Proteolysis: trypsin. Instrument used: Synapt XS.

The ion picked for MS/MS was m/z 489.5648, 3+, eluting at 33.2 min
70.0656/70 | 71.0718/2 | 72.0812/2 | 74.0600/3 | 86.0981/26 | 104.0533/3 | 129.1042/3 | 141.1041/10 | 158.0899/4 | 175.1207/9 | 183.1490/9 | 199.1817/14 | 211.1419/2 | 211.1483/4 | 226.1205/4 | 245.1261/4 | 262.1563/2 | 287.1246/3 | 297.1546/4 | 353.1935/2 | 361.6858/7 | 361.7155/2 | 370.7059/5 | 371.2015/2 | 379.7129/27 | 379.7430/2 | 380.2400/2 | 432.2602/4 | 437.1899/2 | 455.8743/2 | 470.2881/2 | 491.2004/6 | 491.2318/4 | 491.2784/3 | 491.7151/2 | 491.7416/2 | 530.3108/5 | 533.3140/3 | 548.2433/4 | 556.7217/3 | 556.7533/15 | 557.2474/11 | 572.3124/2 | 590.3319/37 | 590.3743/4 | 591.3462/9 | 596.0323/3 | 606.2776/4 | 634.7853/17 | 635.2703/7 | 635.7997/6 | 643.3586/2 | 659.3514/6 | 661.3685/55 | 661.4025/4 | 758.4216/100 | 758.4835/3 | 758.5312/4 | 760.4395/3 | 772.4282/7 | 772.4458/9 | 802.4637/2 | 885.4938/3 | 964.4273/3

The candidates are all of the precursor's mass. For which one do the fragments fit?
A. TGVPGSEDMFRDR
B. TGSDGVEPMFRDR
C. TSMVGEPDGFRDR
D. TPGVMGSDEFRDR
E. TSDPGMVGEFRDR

D, i.e. TPGVMGSDEFRDR.

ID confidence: 99%
Labelled peaks: 70.0656 (immonium P) | 72.0812 (immonium V) | 74.0600 (a1+) | 104.0533 (immonium M) | 158.0899 (y1-NH3+) | 175.1207 (y1+) | 361.6858 (y5++) | 491.2318 (y8++) | 548.2433 (y9-NH3++) | 556.7533 (y9++) | 606.2776 (y10++) | 634.7853 (y11++) | 964.4273 (y8-NH3+)